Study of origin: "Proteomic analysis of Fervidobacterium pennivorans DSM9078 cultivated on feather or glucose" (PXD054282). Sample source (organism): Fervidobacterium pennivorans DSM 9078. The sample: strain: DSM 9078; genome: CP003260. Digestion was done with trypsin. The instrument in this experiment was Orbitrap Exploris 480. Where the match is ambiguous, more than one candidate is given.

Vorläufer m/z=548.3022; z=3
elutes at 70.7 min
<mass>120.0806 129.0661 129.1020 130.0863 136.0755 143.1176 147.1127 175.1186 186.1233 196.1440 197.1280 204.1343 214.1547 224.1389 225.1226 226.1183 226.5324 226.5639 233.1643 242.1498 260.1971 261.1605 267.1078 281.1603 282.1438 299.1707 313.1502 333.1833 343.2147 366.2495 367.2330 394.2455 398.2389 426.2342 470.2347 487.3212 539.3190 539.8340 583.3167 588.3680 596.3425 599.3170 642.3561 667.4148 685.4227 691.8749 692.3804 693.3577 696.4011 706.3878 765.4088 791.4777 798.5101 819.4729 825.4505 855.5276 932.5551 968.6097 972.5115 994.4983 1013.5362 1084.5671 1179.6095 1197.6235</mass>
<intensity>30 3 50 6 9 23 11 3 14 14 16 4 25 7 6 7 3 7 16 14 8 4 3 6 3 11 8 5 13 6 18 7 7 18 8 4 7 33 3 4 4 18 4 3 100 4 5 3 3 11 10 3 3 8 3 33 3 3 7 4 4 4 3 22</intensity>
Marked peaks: 129.1020: y1-H2O+, 120.0806: imm F, 1197.6235: y10+, 599.3170: y10++, 233.1643: a2+, 186.1233: y2-H2O+, 147.1127: y1+, 765.4088: y13++, 470.2347: y4+, 972.5115: y8+, 130.0863: y1-NH3+, 692.3804: y12++ iso1, 261.1605: b2+, 204.1343: y2+, 691.8749: y12++, 825.4505: y7+, 583.3167: y5+, 696.4011: y6+, 1179.6095: y10-H2O+
Candidate: IFGKPQFELLHEGK, 99%
Chemical formula: C78H119N19O20
Precursor error: -1.9 ppm
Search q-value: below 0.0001
Observed mass: 1641.885 Da
Order not shown by the fragments: G3-K4, P5-Q6, H11-E12